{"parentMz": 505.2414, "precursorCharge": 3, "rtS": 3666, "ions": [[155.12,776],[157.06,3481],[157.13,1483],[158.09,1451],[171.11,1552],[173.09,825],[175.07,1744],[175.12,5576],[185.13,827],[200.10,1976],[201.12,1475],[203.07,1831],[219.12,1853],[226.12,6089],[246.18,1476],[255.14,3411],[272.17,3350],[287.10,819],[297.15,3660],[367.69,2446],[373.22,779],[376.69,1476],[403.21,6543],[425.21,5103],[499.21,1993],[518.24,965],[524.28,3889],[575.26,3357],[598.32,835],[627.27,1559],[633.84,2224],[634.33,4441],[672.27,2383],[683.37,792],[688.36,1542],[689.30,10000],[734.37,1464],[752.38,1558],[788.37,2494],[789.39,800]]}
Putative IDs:
- SDPQAQVVNGDMPR (secure, 99%)
Modified residues: none; Molecular formula: C61H100N20O23S; Precursor error: +2.2 ppm; Matched intensity: 68%; Measured neutral mass: 1512.702 Da; Residues the ladder does not order: S1-D2, P3-A5
Assigned peaks: 158.09 = y1-NH3 | 175.07 = a2 | 175.12 = y1 | 200.10 = internal QA | 203.07 = b2 | 226.12 = internal PQ | 255.14 = y2-NH3 | 272.17 = y2 | 287.10 = internal NGD | 297.15 = internal PQA | 403.21 = y3 | 425.21 = internal PQAQ | 499.21 = b5 | 518.24 = y4 | 524.28 = internal PQAQV | 575.26 = y5 | 627.27 = b6 | 672.27 = y6-NH3 | 689.30 = y6 | 788.37 = y7

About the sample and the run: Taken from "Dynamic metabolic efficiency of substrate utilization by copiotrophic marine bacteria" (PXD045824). Species in the dataset: Alteromonas macleodii and Ruegeria pomeroyi DSS-3. Proteolysis: trypsin. Mass spectrometer: Orbitrap Fusion.